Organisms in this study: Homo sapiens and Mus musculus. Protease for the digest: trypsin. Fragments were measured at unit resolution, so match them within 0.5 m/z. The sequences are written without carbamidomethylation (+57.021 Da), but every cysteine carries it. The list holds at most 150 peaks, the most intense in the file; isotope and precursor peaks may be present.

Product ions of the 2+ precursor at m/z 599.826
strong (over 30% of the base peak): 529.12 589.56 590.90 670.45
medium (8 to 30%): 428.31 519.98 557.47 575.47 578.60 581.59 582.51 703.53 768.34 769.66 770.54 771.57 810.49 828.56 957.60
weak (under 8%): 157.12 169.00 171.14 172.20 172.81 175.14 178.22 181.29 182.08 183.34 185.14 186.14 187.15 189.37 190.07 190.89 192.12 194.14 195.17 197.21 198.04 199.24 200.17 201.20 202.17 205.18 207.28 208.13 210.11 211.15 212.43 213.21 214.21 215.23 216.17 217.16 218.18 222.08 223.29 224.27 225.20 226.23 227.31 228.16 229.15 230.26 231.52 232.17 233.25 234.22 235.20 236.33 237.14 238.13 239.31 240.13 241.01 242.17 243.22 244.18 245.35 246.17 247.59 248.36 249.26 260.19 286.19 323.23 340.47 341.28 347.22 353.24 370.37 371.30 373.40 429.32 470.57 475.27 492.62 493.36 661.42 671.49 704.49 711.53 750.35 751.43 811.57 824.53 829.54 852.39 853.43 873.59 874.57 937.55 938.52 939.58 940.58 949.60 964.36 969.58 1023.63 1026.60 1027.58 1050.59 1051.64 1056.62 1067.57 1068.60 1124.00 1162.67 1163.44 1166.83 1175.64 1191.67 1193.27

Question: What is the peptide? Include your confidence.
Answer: [Carbamyl]-VVEGTPLIDGR (highly likely, 90%)

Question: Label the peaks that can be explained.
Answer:
590.90,p-18^2
529.12,y10^2
670.45,y6
428.31,b4
828.56,y8
519.98,y10-18^2
957.60,y9
810.49,y8-18
771.57,y7
371.30,b3
429.32,b4 isotope
347.22,y3
242.17,b2
671.49,y6 isotope
829.54,y8 isotope
232.17,y2
949.60,b9-18
824.53,a8
711.53,a7

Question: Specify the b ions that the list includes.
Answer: b2, b3 and b4.

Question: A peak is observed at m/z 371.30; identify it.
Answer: m/z 371.30 is assigned as b3, that is, the first 3 residues (VVE), charge 1+.

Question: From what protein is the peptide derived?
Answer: Delta(14)-sterol reductase LBR (LBR, Q14739, Homo sapiens), residues 280 to 290.